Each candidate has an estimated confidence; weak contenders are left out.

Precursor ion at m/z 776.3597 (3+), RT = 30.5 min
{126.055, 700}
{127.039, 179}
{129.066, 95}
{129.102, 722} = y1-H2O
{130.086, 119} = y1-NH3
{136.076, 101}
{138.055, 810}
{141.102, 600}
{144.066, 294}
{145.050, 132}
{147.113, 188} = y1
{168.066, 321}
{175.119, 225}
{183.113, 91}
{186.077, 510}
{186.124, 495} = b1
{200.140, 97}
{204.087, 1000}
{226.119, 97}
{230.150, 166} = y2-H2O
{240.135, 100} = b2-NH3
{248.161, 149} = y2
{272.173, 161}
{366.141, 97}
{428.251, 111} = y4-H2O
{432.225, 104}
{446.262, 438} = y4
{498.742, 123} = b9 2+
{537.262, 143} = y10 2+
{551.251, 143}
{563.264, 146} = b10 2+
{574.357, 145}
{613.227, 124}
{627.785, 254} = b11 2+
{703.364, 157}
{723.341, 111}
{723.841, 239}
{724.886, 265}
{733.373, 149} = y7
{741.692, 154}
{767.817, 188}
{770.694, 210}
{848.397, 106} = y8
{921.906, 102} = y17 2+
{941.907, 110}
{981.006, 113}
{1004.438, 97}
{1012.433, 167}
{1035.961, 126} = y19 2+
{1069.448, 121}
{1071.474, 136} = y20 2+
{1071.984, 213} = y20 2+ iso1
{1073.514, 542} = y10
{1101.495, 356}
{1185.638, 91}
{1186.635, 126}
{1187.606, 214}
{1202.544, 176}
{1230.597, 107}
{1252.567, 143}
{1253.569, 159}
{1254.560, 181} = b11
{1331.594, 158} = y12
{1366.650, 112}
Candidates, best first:
1. (+57.02)-KAEVSAESHEEPQDTGEPTTK (confidence 0.65)
2. K(+57.02)AEVSAESHEEPQDTGEPTTK (confidence 0.20)
The doubt is over which residue is modified.
Source protein: DNA-(apurinic or apyrimidinic site) endonuclease (101739740, A0A8R1WKP2)
Location: 303-323
Neutral mass: 2326.057 Da

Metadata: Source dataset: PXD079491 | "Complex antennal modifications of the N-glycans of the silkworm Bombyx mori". The material is from Bombyx mori. Sample details: extract: HILIC glycopeptide enrichment, trypsin in-solution digest. Digested with trypsin. The instrument in this experiment was Q Exactive HF; ions were fragmented by HCD.